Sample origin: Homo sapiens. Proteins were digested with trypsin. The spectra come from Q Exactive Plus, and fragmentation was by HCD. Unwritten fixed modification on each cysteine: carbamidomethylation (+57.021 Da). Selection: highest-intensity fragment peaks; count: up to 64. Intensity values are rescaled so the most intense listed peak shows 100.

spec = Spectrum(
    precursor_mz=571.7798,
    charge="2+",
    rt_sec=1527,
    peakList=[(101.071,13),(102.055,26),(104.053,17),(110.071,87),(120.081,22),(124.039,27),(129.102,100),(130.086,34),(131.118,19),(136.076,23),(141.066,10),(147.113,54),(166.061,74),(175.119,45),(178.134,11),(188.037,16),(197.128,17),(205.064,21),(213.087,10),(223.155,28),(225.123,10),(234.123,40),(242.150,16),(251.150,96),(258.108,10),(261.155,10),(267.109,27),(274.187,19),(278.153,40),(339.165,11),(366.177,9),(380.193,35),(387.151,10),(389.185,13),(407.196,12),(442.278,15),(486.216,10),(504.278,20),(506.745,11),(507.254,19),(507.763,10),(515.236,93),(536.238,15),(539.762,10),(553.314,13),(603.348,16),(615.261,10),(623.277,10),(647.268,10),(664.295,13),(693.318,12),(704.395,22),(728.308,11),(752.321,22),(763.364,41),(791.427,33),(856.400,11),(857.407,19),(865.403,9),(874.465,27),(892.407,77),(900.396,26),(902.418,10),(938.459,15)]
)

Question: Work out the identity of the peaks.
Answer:
mz,ion
147.113,y1 +K
278.153,y2 +M
407.196,y3 +E
536.238,y4 +E
664.295,y5 +Q
763.364,y6 +V
892.407,y7 +E
515.236,y8++ +H
251.150,b2 +IH
380.193,b3 +E
865.403,b7
129.102,y1-H2O
130.086,y1-NH3
389.185,y3-H2O
647.268,y5-NH3
223.155,a2
258.108,int QE
267.109,int HE
366.177,int HEV
387.151,int QEE
486.216,int EVQE
101.071,imm. Q
102.055,imm. E
104.053,imm. M
110.071,imm. H

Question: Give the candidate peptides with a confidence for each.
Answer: {"IHEVQEEMK": "99%"}